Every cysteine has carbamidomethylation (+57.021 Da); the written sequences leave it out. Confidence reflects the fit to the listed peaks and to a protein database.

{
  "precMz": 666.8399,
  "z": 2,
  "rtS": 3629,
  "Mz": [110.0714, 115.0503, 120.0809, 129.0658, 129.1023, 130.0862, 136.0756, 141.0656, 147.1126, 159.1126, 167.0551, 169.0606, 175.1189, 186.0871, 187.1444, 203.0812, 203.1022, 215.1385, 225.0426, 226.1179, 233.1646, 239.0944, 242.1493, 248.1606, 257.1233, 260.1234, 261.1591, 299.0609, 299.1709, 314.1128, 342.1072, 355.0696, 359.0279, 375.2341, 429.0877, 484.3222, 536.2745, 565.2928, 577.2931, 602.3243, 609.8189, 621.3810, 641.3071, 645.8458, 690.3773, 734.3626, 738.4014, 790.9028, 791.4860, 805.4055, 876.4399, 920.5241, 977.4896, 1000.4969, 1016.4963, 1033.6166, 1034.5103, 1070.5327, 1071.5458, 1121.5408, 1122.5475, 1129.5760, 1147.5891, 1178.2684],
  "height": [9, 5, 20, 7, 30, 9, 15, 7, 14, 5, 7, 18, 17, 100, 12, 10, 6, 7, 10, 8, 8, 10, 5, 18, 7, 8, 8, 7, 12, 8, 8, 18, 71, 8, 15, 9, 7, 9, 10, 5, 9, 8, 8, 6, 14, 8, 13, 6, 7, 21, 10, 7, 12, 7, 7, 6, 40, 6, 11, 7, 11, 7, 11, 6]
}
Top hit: GQIGTADISDLSR (high)
Modified residues: none
Formula: C54H93N17O22
Calculated mass: 1331.6681 Da
Backbone bonds with an ion: 9 of 12
Organism: Phaffia rhodozyma
Observed mass: 1331.665 Da
Stretches of unproven order: G1-Q2, S9-D10, L11-S12
Annotation: 169.0606: b2-NH3+ | 175.1189: y1+ | 186.0871: b2+ | 299.1709: b3+ | 375.2341: y3+ | 565.2928: y11-H2O++ | 577.2931: y5+ | 690.3773: y6+ | 805.4055: y7+ | 876.4399: y8+ | 977.4896: y9+ | 1016.4963: y10-H2O+ | 1034.5103: y10+ | 1129.5760: y11-H2O+ | 1147.5891: y11+
Another precursor seems to contribute: GQILEAVHPVIR (2+), giving 484.3222: y4+ | 621.3810: y5+ | 791.4860: y7+ | 920.5241: y8+ | 1033.6166: y9+

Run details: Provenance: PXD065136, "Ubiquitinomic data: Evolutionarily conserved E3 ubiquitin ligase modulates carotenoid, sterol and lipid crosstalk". The analysed material came from Phaffia rhodozyma. Recorded for this sample: strain: CBS 6938; material: cells; time: 12 h culture; extract: K-ε-GG ubiquitin remnant peptide enrichment. Protein cleavage by trypsin. Mass spectrometer: Q Exactive HF-X. Fragmentation method: HCD.